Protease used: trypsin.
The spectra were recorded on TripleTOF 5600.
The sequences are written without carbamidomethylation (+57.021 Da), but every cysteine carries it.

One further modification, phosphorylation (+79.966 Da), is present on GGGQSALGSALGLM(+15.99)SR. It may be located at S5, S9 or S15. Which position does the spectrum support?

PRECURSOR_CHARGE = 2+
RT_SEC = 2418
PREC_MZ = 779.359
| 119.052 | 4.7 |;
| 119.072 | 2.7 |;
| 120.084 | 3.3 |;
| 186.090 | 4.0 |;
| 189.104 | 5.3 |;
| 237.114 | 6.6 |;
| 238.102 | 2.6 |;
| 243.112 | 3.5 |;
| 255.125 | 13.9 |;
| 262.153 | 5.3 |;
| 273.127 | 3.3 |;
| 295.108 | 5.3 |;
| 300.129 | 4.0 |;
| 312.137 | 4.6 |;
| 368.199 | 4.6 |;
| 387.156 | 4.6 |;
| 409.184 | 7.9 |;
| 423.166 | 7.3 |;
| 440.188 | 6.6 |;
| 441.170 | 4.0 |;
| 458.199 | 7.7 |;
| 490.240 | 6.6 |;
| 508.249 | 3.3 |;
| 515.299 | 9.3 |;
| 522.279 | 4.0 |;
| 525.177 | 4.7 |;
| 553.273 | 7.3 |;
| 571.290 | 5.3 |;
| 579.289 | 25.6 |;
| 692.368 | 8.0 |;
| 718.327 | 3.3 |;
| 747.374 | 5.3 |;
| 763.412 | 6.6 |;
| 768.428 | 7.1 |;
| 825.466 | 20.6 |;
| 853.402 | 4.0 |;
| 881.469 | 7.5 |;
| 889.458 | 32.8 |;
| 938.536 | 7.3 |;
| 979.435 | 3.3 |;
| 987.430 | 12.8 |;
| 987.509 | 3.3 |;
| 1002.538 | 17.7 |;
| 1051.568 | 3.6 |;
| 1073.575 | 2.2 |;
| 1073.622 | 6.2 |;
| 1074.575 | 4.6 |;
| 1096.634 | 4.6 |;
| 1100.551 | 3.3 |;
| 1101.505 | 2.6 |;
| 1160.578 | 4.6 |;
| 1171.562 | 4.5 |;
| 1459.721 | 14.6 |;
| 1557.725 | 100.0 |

It sits on S9: GGGQSALGS(+79.97)ALGLM(+15.99)SR. Localization to S9 is in line with b6 at 458.199, b7 at 571.290 and y9 at 987.430; localization to S5 is not. Evidence: y3 at 409.184, y5 at 579.289 and y6 at 692.368. Fits S9. Does not fit S15.

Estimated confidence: 99%
Assignments: [(262.153, "y2"), (300.129, "b4"), (387.156, "b5"), (409.184, "y3"), (440.188, "b6-H2O"), (441.170, "b6-NH3"), (458.199, "b6"), (522.279, "y4"), (553.273, "b7-H2O"), (571.290, "b7"), (579.289, "y5"), (692.368, "y6"), (763.412, "y7"), (889.458, "y9-H3PO4"), (979.435, "b11"), (987.430, "y9"), (1002.538, "y10-H3PO4"), (1051.568, "b13-H3PO4"), (1073.575, "y11-H3PO4"), (1171.562, "y11")]